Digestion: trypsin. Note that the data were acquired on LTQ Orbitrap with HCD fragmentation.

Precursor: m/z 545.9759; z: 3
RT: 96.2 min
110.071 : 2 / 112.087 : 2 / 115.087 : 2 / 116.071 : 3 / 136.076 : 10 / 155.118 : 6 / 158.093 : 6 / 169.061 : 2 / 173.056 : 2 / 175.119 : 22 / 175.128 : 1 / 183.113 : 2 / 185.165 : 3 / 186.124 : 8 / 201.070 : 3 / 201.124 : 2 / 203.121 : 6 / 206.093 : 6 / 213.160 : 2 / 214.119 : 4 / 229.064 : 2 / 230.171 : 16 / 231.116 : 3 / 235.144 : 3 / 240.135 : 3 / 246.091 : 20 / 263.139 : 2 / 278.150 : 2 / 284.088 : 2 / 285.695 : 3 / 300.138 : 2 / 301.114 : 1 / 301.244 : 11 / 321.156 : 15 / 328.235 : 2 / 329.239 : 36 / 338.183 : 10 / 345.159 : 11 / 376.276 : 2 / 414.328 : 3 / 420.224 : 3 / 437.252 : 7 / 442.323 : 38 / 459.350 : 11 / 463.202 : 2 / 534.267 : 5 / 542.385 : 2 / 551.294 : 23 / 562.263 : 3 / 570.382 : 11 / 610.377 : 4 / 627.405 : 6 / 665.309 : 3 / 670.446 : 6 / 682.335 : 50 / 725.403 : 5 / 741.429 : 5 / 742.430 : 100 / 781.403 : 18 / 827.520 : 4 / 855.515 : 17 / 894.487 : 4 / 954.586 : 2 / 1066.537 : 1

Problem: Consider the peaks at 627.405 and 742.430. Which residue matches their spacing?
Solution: The gap comes to 115.025. The residue that fits is aspartate (D), residue mass 115.027.

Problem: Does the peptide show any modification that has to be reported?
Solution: Yes, this peptide carries a TMT 6/10/11-plex tag on the N-terminus.

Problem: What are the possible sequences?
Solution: [TMT6plex]-VLQGDLVMNVYR
Match probability: 0.99

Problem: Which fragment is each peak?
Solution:
mz,ion
175.119,y(1)
338.183,y(2)
437.252,y(3)
551.294,y(4)
682.335,y(5)
781.403,y(6)
894.487,y(7)
1066.537,y(9)
329.239,b(1)
442.323,b(2)
570.382,b(3)
627.405,b(4)
742.430,b(5)
855.515,b(6)
954.586,b(7)
158.093,y(1)-NH3
321.156,y(2)-NH3
420.224,y(3)-NH3
534.267,y(4)-NH3
665.309,y(5)-NH3
610.377,b(4)-NH3
725.403,b(5)-NH3
301.244,a(1)
414.328,a(2)
542.385,a(3)
827.520,a(6)
173.056,int. GD
185.165,int. LV-CO
186.124,int. NV-CO
203.121,int. VM-CO
213.160,int. LV
214.119,int. NV
231.116,int. VM
235.144,int. VY-CO
246.091,int. MN
263.139,int. VY
301.114,int. QGD
345.159,int. VMN
112.087,imm. R-NH3
136.076,imm. Y
230.171,whole tag

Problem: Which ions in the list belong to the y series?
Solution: y1, y2, y3, y4, y5, y6, y7 and y9.

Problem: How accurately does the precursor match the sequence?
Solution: Calculated m/z: 545.9745; error: +2.5 ppm.